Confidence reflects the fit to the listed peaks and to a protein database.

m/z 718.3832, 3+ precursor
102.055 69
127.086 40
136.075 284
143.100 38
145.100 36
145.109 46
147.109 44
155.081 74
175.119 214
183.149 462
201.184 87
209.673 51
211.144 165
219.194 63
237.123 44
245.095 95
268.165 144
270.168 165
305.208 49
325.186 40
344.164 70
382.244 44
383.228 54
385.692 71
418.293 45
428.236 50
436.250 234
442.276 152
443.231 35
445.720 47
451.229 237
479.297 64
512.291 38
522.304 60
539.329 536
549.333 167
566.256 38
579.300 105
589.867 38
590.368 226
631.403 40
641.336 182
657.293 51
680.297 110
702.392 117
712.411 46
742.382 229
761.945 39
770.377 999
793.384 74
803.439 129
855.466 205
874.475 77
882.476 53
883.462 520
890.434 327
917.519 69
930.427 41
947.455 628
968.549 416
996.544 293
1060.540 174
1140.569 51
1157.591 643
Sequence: LGRGGAEEILPLGPLNDFER (confidence 0.99)
Error: +0.0 ppm | Measured neutral mass: 2152.128 Da | Residues the ladder does not order: L1-A6, F18-E19
What each peak is:
175.12 y1
451.23 y3
566.26 y4
680.30 y5
793.38 y6
890.43 y7
445.72 y7(2+)
947.46 y8
1060.54 y9
1157.59 y10
579.30 y10(2+)
512.29 b6
641.34 b7
770.38 b8
385.69 b8(2+)
883.46 b9
996.54 b10
930.43 y8-17
1140.57 y10-17
742.38 a8
855.47 a9
968.55 a10
127.09 internal GP-28
155.08 internal GP
183.15 internal LP-28
211.14 internal LP
268.17 internal PLG
325.19 internal PLN
102.06 imm E

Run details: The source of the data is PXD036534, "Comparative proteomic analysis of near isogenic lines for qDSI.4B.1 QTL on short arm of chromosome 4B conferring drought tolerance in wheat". This sample is of Triticum aestivum origin. Near-isogenic wheat lines differing at the drought tolerance QTL qDSI.4B.1 on chromosome 4BS (tolerant versus susceptible isolines) were grown under well-watered or drought stress conditions, and flag leaves were sampled 7 days after anthesis. Leaf proteomes were compared by iTRAQ 8-plex labelling to find proteins behind the tolerance, with three biological replicates. Conditions of this sample: strain: near-isogenic line pair qDSI.4B.1-8; material: flag leaf; time: 7 days after anthesis; fraction: 8. Protease: trypsin. Instrument = Q Exactive HF.